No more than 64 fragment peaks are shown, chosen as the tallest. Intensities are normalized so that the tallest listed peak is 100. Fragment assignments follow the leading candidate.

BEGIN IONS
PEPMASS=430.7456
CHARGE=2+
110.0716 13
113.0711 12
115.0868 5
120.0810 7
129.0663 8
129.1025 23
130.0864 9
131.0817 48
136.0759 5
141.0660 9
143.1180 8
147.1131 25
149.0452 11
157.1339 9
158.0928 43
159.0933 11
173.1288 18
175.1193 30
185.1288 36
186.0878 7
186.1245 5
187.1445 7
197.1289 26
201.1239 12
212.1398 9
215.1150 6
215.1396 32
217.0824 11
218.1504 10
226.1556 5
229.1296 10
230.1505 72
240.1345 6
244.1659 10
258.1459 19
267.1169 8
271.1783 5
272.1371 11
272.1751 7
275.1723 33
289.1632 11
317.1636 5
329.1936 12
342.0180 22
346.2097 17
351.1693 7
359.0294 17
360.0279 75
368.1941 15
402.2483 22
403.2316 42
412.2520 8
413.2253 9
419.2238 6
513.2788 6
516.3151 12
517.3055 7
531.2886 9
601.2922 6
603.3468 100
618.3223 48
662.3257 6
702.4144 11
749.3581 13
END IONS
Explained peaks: {"147.1131": "y(1)", "218.1504": "y(2)", "275.1723": "y(3)", "346.2097": "y(4)", "403.2316": "y(5)", "516.3151": "y(6)", "603.3468": "y(7)", "702.4144": "y(8)", "258.1459": "b(2)", "129.1025": "y(1)-18", "130.0864": "y(1)-17", "201.1239": "y(2)-17", "240.1345": "b(2)-18", "131.0817": "a(1)", "230.1505": "a(2)", "186.0878": "int(GAG)"}
Putative IDs:
- [Carbamidomethyl]-TVSLGAGAK | 80%
- something else | 20%
Observed mass: 859.477 Da

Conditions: The sample is from Mus musculus. The enzyme used for digestion was trypsin. Measured on Orbitrap Fusion Lumos. Fragment m/z values are singly charged equivalents where a charge could be assigned, and as recorded otherwise.